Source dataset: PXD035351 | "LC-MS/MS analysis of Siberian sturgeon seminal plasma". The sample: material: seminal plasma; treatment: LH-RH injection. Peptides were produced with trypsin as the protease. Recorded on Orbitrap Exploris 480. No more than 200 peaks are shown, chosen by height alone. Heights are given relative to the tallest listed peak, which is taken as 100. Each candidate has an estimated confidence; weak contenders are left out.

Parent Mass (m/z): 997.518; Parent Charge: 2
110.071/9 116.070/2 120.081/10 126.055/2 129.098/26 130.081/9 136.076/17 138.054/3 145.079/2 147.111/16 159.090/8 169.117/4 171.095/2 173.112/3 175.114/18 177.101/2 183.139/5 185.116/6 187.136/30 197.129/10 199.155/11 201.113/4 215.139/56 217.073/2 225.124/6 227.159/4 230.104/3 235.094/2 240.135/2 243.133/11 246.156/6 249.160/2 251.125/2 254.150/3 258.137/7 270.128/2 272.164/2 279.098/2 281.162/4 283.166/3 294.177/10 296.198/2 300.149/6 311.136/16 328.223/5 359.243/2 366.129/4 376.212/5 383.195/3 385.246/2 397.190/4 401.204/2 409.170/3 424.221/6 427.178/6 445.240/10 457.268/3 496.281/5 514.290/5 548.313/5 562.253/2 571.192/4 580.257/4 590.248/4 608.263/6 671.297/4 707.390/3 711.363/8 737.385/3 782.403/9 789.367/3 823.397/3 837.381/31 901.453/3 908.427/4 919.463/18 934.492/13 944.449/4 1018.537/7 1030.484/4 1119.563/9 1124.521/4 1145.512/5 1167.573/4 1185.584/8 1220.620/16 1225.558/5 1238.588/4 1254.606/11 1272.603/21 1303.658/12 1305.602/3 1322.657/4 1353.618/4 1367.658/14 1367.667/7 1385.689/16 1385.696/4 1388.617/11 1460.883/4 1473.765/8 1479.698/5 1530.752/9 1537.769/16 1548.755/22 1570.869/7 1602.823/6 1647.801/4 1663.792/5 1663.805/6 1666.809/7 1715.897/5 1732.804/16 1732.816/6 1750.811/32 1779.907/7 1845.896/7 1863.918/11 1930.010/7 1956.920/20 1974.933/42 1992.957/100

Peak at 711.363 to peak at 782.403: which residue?
Gap of 71.040 observed, consistent with residue mass 71.037 for alanine (A).

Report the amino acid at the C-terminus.
That is lysine (K).

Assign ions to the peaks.
  147.111 y1 +K
  376.212 y3 +TQ
  548.313 y5 +TA
  711.363 y6 +Y
  782.403 y7 +A
  919.463 y8 +H
  1018.537 y9 +V
  1119.563 y10 +T
  1220.620 y11 +T
  1367.658 y12 +M[+15.9949]
  1537.769 y14 +GL
  1666.809 y15 +E
  1779.907 y16 +I
  215.139 b2 +TI
  328.223 b3 +I
  457.268 b4 +E
  514.290 b5 +G
  901.453 y8-H2O
  1303.658 y12-CH4SO
  1473.765 y14-CH4SO
  1715.897 y16-CH4SO
  197.129 b2-H2O
  496.281 b5-H2O
  110.071 H immonium
  136.076 Y immonium

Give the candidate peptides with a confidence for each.
TIIEGLM[+15.9949]TTVHAYTATQK
Certainty: 0.99

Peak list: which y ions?
y1, y3, y5, y6, y7, y8, y9, y10, y11, y12, y14, y15 and y16.

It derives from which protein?
Glyceraldehyde-3-phosphate dehydrogenase (GAPDH, A0AAD8FZS8, Acipenser oxyrinchus), residues 167 to 184.